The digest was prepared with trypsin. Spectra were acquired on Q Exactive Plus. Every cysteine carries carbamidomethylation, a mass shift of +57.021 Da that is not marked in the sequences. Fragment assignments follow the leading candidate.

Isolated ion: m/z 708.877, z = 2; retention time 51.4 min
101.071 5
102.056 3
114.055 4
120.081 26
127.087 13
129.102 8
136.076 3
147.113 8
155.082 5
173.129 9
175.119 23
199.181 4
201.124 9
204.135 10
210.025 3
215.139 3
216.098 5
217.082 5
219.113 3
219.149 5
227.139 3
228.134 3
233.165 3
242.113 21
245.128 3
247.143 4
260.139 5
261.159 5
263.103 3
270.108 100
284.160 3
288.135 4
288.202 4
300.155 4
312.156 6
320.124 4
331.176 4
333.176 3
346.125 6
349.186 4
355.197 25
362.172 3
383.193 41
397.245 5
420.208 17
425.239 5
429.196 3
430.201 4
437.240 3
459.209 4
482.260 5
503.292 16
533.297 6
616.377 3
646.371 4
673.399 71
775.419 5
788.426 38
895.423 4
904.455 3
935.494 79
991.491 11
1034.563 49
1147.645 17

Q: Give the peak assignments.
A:
175.119 y1 +R
288.202 y2 +I
503.292 y4 +SQ
616.377 y5 +I
673.399 y6 +G
788.426 y7 +D
935.494 y8 +F
1034.563 y9 +V
1147.645 y10 +I
155.082 b1 +(+26.02)-Q
270.108 b2 +D
383.193 b3 +I
482.260 b4 +V
127.087 a1
242.113 a2
355.197 a3
173.129 int. IS-CO
201.124 int. IS
216.098 int. SQ
219.149 int. VF-CO
247.143 int. VF
263.103 int. FD
320.124 int. FDG
362.172 int. VFD
101.071 immonium Q
120.081 immonium F

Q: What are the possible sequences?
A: (+26.02)-QDIVFDGISQIR (prob. 90%)

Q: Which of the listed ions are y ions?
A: y1, y2, y4, y5, y6, y7, y8, y9 and y10.

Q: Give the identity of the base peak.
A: mz=270.108; ion=b2; description=the first 2 residues (QD), charge 1+

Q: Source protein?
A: 72 kDa type IV collagenase (A0A8C0S3U9), residues 756 to 767 (other genes whose proteins hold it: 3).